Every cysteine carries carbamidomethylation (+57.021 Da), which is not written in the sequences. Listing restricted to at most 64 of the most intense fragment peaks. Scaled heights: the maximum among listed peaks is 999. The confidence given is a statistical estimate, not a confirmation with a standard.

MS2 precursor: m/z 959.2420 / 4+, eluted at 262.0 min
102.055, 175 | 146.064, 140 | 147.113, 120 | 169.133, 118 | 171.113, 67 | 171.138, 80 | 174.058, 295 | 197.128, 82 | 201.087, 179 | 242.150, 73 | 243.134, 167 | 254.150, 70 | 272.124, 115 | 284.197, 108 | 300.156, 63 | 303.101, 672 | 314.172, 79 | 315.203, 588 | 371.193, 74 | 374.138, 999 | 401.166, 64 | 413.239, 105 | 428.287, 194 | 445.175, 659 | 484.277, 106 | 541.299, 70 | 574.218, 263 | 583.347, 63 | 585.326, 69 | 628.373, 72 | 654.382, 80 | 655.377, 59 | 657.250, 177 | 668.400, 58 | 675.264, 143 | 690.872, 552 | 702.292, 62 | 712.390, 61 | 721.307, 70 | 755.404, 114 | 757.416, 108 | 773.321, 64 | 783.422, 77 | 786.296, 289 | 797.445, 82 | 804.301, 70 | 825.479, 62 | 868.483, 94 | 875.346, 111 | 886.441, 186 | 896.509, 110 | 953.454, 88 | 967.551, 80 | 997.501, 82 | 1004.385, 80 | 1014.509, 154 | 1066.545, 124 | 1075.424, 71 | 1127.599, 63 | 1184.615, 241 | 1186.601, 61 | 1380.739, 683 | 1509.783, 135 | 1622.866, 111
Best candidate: (ac)-MEAAETEAEAAALEVLAEVAGILEPVGLQEEAELPAK
How sure: 0.99
Modified residues: acetylation on the N-terminus
Chemical formula: C167H273N39O61S
Monoisotopic mass: 3832.9180 Da
Bond coverage: 22 of 36
From protein: Outer kinetochore KNL1 complex subunit ZWINT (ZWINT, O95229)
Location: 1-37
Species: Homo sapiens
Assignments:
imm(E)	102.06
a1+	146.06
y1+	147.11
PV-CO internal	169.13
VA internal	171.11
b1+	174.06
PV internal	197.13
EA internal	201.09
LQ internal	242.15
LE internal	243.13
PVG internal	254.15
EAA internal	272.12
VLA internal	284.20
AEV internal	300.16
b2+	303.10
ALE internal	314.17
y3+	315.20
LQE internal	371.19
b3+	374.14
EAAE internal	401.17
ALEV internal	413.24
y4+	428.29
b4+	445.18
b5+	574.22
y6+	628.37
b6-H2O+	657.25
b6+	675.26
y13++	690.87
y7+	757.42
b7-H2O+	786.30
b7+	804.30
y16++	868.48
b8+	875.35
b9+	1004.39
y9+	1014.51
b10+	1075.42
y10+	1127.60
y11+	1184.62
y13+	1380.74
y14+	1509.78
y15+	1622.87

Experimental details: Species of origin: Homo sapiens. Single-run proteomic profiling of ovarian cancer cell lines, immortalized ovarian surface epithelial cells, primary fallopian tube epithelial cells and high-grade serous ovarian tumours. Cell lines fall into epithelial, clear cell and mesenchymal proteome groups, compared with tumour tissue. Sample details: material: cell line; strain: SNU119. Peptides were produced with trypsin as the protease. Acquired with HCD fragmentation.